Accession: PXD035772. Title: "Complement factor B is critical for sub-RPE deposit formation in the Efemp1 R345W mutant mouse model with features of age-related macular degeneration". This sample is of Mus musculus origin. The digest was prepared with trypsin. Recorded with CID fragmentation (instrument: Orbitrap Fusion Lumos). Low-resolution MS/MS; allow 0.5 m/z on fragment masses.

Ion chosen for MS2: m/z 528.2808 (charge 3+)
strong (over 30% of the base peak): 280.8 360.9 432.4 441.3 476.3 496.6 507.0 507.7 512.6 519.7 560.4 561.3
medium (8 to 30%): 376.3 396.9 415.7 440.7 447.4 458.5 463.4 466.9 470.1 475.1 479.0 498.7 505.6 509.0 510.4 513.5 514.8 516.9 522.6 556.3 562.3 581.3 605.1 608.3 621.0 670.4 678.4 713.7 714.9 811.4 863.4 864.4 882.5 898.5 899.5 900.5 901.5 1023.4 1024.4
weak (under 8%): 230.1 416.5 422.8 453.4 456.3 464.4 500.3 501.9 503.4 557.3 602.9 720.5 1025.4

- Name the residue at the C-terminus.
  Lysine, written K.

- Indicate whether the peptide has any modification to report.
  Yes. To be listed: a TMT 6/10/11-plex tag on the N-terminus, carbamidomethylation on C8 and a TMT 6/10/11-plex tag on K11.

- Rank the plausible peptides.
  [TMT6plex]-DYVAGGAC[Carbamidomethyl]PSK[TMT6plex]
Confidence in the match: 0.98

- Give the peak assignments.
  280.8 → y3++
360.9 → y4++
376.3 → y1
432.4 → b7++
453.4 → y7++
463.4 → y2
503.4 → b8-H2O++
512.6 → b8++
522.6 → precursor-H2O+++
560.4 → y3
561.3 → y3 isotope
678.4 → b4
720.5 → y4
863.4 → b7
1023.4 → b8

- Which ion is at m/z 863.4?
  m/z 863.4 represents b7, namely the first 7 residues (DYVAGGA), charge 1+.

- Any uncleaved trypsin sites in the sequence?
  No site was missed.